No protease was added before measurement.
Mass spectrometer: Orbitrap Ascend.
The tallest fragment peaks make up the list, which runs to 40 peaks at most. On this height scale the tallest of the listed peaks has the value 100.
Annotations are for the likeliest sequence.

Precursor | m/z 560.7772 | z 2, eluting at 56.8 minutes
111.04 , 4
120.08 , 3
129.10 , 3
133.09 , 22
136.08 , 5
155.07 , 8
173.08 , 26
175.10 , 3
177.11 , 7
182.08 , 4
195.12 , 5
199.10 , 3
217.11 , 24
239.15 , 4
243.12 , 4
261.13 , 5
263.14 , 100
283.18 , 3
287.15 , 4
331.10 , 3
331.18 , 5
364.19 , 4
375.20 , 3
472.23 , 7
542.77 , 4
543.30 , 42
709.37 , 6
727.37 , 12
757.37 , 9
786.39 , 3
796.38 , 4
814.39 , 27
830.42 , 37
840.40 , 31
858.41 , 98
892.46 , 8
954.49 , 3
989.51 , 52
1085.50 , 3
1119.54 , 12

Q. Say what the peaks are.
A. {"263.14": "y2", "364.19": "y3", "892.46": "y8", "989.51": "y9", "472.23": "b4", "757.37": "b7", "858.41": "b8", "840.40": "b8-H2O", "830.42": "a8", "120.08": "immonium F"}

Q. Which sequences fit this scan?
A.
1. MPSRPSTTPF	0.99

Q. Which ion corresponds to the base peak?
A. mz=263.14; ion=y2; description=the last 2 residues (PF), charge 1+